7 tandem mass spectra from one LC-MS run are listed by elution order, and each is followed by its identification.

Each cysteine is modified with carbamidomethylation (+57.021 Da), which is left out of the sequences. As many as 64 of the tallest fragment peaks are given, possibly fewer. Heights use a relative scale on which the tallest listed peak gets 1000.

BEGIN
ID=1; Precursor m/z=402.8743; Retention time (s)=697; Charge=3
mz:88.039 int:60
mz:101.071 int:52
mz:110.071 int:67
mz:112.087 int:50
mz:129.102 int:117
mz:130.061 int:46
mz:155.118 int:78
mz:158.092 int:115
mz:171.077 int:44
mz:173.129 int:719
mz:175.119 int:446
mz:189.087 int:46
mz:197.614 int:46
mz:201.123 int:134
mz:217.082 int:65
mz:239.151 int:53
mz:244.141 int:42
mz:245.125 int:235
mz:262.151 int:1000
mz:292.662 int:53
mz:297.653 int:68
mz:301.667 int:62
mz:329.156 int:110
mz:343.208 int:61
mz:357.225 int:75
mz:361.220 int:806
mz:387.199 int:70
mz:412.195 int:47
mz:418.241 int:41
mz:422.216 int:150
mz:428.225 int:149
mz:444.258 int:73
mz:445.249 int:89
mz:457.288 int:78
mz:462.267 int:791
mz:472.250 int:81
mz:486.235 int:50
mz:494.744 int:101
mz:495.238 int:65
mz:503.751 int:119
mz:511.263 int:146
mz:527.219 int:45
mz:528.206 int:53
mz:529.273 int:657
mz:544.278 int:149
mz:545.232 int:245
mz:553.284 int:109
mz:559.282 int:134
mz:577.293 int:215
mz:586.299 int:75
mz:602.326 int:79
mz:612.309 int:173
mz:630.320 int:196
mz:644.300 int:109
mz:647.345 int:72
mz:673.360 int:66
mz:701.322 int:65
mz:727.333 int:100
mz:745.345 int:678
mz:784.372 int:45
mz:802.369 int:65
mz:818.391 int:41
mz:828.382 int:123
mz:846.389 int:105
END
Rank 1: TVRGDTDTVSR (high, 99%)
Formula: C47H83N17O20
Mass error: +0.9 ppm
Source protein: Transmembrane protein (TGME49_258870, S8F787)
Protein positions: 822-832
Peaks accounted for: {"y1+": 175.119, "y2+": 262.151, "y3+": 361.220, "y4+": 462.267, "y5+": 577.293, "y9++": 503.751, "y10++": 553.284, "b2+": 201.123, "b3+": 357.225, "b5+": 529.273, "b6+": 630.320, "b7+": 745.345, "b8+": 846.389, "y1-NH3+": 158.092, "y2-H2O+": 244.141, "y2-NH3+": 245.125, "y3-H2O+": 343.208, "y4-H2O+": 444.258, "y5-H2O+": 559.282, "y9-H2O++": 494.744, "y9-NH3++": 495.238, "y10-H2O++": 544.278, "b5-H2O+": 511.263, "b6-H2O+": 612.309, "b7-H2O+": 727.333, "b8-H2O+": 828.382, "a2+": 173.129, "a6+": 602.326, "internal DT-CO": 189.087, "internal DT": 217.082, "internal RGD": 329.156, "internal VRGD": 428.225, "imm. D": 88.039, "imm. R-NH3": 112.087}

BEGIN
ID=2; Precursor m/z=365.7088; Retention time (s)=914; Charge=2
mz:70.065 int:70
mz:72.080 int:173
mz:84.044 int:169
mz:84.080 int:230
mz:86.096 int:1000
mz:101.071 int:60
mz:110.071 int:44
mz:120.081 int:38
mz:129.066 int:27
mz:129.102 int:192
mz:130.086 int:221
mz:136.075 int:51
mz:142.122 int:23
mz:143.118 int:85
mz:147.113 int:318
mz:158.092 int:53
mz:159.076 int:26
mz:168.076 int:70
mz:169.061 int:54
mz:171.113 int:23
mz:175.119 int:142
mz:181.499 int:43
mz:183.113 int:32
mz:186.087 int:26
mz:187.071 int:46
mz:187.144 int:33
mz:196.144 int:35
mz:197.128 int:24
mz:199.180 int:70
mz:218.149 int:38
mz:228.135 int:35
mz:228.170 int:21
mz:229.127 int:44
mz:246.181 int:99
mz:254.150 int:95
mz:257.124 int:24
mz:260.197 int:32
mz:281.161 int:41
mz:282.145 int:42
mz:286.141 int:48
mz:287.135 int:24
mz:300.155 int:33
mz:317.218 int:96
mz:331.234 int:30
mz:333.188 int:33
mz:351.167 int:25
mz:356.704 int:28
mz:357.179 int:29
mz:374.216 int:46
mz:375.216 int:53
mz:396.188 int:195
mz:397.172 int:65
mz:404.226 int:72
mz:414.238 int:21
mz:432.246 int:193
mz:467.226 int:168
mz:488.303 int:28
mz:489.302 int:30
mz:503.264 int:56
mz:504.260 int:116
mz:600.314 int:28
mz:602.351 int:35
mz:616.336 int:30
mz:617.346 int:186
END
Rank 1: QGIDAVK (high, 99%)
Formula: C31H55N9O11
Mass error: +1.3 ppm
Source protein: Eukaryotic translation initiation factor 2 subunit 1 (TGME49_313230, A0A125YGI3)
Protein positions: 215-221
Peaks accounted for: {"y1+": 147.113, "y2+": 246.181, "y3+": 317.218, "y4+": 432.246, "y6+": 602.351, "b2+": 186.087, "y1-H2O+": 129.102, "y1-NH3+": 130.086, "y2-H2O+": 228.170, "y4-H2O+": 414.238, "b2-H2O+": 168.076, "b2-NH3+": 169.061, "b3-H2O+": 281.161, "b3-NH3+": 282.145, "b4-H2O+": 396.188, "b4-NH3+": 397.172, "b5-H2O+": 467.226, "a1+": 101.071, "a2+": 158.092, "precursor-H2O++": 356.704, "internal GI-CO": 143.118, "internal DA-CO": 159.076, "internal GI": 171.113, "internal DA": 187.071, "internal GID": 286.141, "internal IDA": 300.155, "internal GIDA": 357.179, "imm. V": 72.080, "imm. Q-NH3": 84.044, "imm. K-NH3": 84.080, "imm. L/I": 86.096}

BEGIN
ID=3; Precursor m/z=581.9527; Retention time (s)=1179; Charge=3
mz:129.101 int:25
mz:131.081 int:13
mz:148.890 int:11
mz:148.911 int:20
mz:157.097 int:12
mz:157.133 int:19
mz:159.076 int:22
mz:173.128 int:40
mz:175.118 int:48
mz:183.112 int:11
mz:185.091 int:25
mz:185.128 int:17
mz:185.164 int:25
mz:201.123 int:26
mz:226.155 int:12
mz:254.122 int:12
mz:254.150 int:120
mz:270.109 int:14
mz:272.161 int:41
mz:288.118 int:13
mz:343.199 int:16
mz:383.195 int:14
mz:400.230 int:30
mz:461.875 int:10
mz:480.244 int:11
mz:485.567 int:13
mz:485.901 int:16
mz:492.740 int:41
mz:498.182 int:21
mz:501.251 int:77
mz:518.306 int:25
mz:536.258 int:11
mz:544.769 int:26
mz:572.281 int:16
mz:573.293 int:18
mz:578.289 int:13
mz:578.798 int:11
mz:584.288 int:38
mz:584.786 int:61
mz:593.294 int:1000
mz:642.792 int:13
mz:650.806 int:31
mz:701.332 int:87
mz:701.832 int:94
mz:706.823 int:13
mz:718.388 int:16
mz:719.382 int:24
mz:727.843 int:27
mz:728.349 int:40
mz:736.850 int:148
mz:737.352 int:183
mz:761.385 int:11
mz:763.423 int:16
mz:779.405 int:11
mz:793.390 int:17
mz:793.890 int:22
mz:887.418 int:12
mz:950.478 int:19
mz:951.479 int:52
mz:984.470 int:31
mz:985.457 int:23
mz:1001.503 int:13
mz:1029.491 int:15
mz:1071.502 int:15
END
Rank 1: ASIATDPSPCSTRPQR (high, 99%)
Formula: C70H118N24O26S
Mass error: -0.4 ppm
Source protein: DNA topoisomerase 2 (TGME49_312230, S8ERM4)
Protein positions: 1606-1621
Peaks accounted for: {"y1+": 175.118, "y3+": 400.230, "y8+": 1001.503, "y8++": 501.251, "y9++": 544.769, "y10++": 593.294, "y11++": 650.806, "y12++": 701.332, "y13++": 736.850, "y14++": 793.390, "b2+": 159.076, "b3+": 272.161, "b4+": 343.199, "y7-NH3+": 887.418, "y8-NH3+": 984.470, "y8-NH3++": 492.740, "y9-NH3+": 1071.502, "y9-NH3++": 536.258, "y10-H2O++": 584.288, "y10-NH3++": 584.786, "y13-H2O++": 727.843, "b3-H2O+": 254.150, "a2+": 131.081, "internal PS-CO": 157.097, "internal IA-CO": 157.133, "internal SI-CO": 173.128, "internal SI-H2O": 183.112, "internal PS": 185.091, "internal IA": 185.128, "internal SI": 201.123, "internal ATD-H2O": 270.109, "internal ATD": 288.118, "y12++ iso1": 701.832, "y13-H2O++ iso1": 728.349, "y13++ iso1": 737.352, "y14++ iso1": 793.890}

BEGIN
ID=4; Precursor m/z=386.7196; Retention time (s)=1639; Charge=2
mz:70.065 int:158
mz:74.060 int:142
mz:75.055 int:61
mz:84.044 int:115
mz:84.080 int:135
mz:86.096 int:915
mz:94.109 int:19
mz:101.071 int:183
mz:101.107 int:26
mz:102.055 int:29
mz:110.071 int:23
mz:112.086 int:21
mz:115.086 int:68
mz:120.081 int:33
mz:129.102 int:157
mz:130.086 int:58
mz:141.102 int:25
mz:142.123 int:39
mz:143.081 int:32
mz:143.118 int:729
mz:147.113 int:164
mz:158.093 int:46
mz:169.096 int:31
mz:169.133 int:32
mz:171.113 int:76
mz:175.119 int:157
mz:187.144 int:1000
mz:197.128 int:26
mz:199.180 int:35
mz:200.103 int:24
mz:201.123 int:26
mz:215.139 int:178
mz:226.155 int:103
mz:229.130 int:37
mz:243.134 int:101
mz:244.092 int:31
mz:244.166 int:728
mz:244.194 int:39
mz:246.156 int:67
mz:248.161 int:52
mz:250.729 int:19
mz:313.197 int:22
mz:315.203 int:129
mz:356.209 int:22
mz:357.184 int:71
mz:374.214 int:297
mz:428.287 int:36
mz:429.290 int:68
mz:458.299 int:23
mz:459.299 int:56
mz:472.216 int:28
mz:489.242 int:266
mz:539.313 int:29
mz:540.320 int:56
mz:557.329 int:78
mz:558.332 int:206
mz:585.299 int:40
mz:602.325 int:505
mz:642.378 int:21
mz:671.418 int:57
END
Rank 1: GILDQAR (high, 99%)
Formula: C32H57N11O11
Mass error: +1.0 ppm
Source protein: Uncharacterized protein (TGME49_309600, A0A125YR84)
Protein positions: 449-455
Peaks accounted for: {"y1+": 175.119, "y2+": 246.156, "y3+": 374.214, "y4+": 489.242, "y5+": 602.325, "b2+": 171.113, "y1-NH3+": 158.093, "y2-NH3+": 229.130, "y3-NH3+": 357.184, "y4-NH3+": 472.216, "y5-NH3+": 585.299, "a2+": 143.118, "internal QA": 200.103, "internal DQ": 244.092, "imm. Q-NH3": 84.044, "imm. L/I": 86.096, "imm. Q": 101.071, "imm. R-NH3": 112.086}

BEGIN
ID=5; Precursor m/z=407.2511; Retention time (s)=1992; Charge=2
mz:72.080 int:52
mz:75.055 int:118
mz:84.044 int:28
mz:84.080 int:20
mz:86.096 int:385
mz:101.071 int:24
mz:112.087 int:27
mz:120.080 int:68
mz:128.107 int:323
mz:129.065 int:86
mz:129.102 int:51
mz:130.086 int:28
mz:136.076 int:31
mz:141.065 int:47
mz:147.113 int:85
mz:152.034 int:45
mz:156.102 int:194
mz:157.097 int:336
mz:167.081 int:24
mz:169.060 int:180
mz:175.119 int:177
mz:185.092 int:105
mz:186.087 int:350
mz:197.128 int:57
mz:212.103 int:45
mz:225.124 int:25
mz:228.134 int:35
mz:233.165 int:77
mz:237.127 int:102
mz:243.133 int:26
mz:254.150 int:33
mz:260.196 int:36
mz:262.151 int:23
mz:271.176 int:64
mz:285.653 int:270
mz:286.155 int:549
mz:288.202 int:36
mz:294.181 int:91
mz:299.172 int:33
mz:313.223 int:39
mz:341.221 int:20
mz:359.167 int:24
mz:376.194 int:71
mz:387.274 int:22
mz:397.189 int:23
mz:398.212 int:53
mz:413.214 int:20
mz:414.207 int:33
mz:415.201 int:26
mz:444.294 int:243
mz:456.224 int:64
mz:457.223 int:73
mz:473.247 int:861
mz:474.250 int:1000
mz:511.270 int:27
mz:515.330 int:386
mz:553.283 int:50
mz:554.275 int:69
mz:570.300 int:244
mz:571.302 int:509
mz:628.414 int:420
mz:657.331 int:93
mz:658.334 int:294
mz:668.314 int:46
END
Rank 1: GQLAGVLR (high, 99%)
Formula: C35H64N12O10
Mass error: +1.0 ppm
Source protein: Transmembrane protein (TGME49_258870, S8F787)
Protein positions: 384-391
Peaks accounted for: {"y1+": 175.119, "y2+": 288.202, "y3+": 387.274, "y4+": 444.294, "y5+": 515.330, "y6+": 628.414, "b2+": 186.087, "b3+": 299.172, "b2-NH3+": 169.060, "a3+": 271.176, "internal AGV": 228.134, "internal LAGV": 341.221, "imm. V": 72.080, "imm. Q-NH3": 84.044, "imm. L/I": 86.096, "imm. Q": 101.071, "imm. R-NH3": 112.087}

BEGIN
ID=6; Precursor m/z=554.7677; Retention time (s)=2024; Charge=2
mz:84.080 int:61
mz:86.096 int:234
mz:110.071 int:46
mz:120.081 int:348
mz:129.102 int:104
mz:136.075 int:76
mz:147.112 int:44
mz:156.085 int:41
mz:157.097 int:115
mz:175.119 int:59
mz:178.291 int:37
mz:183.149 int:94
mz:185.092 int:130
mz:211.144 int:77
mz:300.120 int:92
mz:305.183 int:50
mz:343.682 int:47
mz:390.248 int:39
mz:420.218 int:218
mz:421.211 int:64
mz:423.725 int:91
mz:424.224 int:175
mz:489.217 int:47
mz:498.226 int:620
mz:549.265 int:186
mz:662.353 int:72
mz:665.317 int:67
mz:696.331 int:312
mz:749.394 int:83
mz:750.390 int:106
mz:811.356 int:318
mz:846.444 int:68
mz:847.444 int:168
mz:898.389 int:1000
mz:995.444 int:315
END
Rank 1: LPSDFESASR (high, 99%)
Formula: C47H73N13O18
Mass error: +1.1 ppm
Source protein: Chitobiosyldiphosphodolichol beta-mannosyltransferase (TGME49_230590, S8GB19)
Protein positions: 418-427
Peaks accounted for: {"y1+": 175.119, "y4+": 420.218, "y5+": 549.265, "y6+": 696.331, "y7+": 811.356, "y8+": 898.389, "y9+": 995.444, "y9++": 498.226, "b2+": 211.144, "y9-H2O++": 489.217, "a2+": 183.149, "internal PS-CO": 157.097, "internal PS": 185.092, "internal PSD": 300.120, "imm. L/I": 86.096, "imm. F": 120.081}

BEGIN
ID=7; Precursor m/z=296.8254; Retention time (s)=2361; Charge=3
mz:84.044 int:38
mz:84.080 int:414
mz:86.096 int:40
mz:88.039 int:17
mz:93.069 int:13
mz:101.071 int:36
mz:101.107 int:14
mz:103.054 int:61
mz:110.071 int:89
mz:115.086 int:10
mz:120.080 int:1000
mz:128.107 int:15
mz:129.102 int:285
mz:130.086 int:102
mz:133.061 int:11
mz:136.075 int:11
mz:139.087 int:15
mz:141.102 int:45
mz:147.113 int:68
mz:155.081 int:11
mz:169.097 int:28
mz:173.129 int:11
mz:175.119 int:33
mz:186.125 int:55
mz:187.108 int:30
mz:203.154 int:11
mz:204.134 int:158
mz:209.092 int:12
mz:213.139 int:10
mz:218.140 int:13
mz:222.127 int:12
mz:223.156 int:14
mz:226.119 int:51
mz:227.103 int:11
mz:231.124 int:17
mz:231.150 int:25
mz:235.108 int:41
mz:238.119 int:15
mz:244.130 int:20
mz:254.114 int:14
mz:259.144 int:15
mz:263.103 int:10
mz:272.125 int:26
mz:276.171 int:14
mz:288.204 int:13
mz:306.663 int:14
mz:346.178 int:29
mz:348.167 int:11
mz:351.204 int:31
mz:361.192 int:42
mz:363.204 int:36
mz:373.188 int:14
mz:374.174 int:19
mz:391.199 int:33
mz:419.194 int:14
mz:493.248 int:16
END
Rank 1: FKDFFGK (high, 98%)
Formula: C45H61N9O10
Mass error: +0.3 ppm
Source protein: SCO1/SenC protein (TGME49_257440, S8F0Q8)
Protein positions: 510-516
Peaks accounted for: {"y1+": 147.113, "y2+": 204.134, "y3+": 351.204, "b2+": 276.171, "b3+": 391.199, "y1-H2O+": 129.102, "y1-NH3+": 130.086, "y2-H2O+": 186.125, "y2-NH3+": 187.108, "b2-NH3+": 259.144, "b3-H2O+": 373.188, "b3-NH3+": 374.174, "a3+": 363.204, "internal DF-CO": 235.108, "internal KD": 244.130, "internal DF": 263.103, "imm. K-NH3": 84.080, "imm. D": 88.039, "imm. K": 101.107, "imm. F": 120.080}

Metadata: Sample origin: Toxoplasma gondii ME49. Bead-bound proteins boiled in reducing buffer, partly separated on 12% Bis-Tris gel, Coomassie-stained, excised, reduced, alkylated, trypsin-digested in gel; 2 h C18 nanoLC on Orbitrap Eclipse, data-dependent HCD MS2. The digestion used trypsin. Instrument for these spectra: Orbitrap Eclipse.